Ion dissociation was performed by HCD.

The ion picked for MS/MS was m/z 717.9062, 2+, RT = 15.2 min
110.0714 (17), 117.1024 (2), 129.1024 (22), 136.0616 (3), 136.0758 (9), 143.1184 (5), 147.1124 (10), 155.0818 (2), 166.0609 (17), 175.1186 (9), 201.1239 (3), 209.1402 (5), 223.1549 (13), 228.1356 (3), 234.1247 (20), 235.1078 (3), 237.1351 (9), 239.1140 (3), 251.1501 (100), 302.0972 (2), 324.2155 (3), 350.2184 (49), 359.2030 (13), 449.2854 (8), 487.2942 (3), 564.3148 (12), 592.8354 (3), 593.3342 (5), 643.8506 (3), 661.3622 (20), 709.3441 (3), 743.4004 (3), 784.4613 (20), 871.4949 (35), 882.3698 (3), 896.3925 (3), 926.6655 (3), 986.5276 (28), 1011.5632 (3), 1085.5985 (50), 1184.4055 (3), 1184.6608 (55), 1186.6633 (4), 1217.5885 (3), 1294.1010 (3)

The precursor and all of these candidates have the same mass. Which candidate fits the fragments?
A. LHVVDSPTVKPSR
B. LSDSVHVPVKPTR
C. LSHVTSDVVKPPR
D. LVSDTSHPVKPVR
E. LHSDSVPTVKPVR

A. Totals of matched b and y ions: 14 for A, 3 for B, 3 for C, 2 for D and 5 for E.

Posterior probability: 0.99
Fragment assignments: immonium H = 110.07 | y1 = 175.12 | internal-TV = 201.12 | internal-HV-CO = 209.14 | a2 = 223.15 | internal-HV = 237.14 | b2 = 251.15 | b3 = 350.22 | y3 = 359.20 | b4 = 449.29 | y4 = 487.29 | b5 = 564.31 | y11++ = 592.84 | y12++ = 661.36 | y7 = 784.46 | y8 = 871.49 | y9 = 986.53 | y10 = 1085.60 | y11 = 1184.66